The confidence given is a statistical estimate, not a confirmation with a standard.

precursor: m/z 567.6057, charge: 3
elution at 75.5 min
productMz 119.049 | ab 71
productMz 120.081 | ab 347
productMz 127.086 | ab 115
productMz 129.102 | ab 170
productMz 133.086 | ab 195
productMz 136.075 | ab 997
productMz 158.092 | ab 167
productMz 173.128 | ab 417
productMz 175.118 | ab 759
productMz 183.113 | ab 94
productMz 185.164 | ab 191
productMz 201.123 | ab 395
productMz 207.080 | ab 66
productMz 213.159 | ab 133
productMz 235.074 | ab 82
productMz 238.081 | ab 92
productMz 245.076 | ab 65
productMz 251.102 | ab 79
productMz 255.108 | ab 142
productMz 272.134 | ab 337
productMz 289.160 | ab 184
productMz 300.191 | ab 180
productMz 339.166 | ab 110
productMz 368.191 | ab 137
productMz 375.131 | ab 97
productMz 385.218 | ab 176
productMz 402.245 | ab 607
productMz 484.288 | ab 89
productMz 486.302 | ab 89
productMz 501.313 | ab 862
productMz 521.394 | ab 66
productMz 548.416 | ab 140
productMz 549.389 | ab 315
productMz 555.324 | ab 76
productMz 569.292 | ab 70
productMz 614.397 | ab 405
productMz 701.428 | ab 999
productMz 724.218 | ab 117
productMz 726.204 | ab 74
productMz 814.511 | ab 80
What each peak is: y1 +R (175.118) | y2 +N (289.160) | y3 +L (402.245) | y4 +V (501.313) | y5 +L (614.397) | y6 +S (701.428) | y7 +L (814.511) | b2 +M[+15.9949]S (235.074) | y1-NH3 (158.092) | y2-NH3 (272.134) | y3-NH3 (385.218) | y4-NH3 (484.288) | a2 (207.080) | int LS-CO (173.128) | int LS-H2O (183.113) | int LV-CO (185.164) | int LS (201.123) | int LV (213.159) | int ED (245.076) | int SLV (300.191) | int C[+71.0371]AE (375.131) | Imm-Y (136.075)
Sequences that fit:
1) M[+15.9949]SC[+71.0371]AEDYLSLVLNR [more likely than not]

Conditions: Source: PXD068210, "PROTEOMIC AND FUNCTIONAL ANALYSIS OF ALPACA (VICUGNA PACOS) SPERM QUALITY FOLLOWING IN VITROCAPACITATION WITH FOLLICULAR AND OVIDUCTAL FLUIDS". In terms of species, the sample is from Vicugna pacos. Sample details: material: follicular fluid; time: preovulatory (7-9 mm follicles). The proteins had been digested by trypsin. The measurements used Q Exactive as the mass spectrometer and HCD for fragmentation.